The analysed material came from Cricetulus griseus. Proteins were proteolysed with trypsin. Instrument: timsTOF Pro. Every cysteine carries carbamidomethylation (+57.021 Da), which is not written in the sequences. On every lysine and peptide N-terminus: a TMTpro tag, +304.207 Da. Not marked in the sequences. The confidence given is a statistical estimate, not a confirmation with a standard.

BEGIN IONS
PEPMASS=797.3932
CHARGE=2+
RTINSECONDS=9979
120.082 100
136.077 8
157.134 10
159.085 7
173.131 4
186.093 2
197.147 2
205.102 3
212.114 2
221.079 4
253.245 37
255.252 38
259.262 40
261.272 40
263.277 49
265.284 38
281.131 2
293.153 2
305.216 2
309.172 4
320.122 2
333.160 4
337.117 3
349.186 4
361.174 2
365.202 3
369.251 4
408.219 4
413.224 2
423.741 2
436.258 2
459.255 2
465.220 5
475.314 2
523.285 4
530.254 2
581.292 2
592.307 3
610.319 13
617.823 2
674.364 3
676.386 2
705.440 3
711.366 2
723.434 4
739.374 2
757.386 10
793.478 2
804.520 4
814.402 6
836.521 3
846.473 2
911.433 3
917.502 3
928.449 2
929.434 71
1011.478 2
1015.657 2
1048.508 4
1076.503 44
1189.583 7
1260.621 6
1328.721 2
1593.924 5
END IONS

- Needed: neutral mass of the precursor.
  The neutral mass is 1592.772 Da, from (m/z − 1.00728) × 2.

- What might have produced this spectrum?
  MSSFGDFIALSD (high, 99%)

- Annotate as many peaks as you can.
  120.082 Imm-F; 221.079 y2; 305.216 cleaved tag; 320.122 FGD internal; 436.258 b1; 523.285 b2; 592.307 b3-H2O; 610.319 b3; 739.374 b4-H2O; 757.386 b4; 814.402 b5; 911.433 b6-H2O; 929.434 b6; 1048.508 a7; 1076.503 b7; 1189.583 b8; 1260.621 b9

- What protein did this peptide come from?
  Bifunctional purine biosynthesis protein ATIC (Atic, G3I1V4), residues 312 to 323.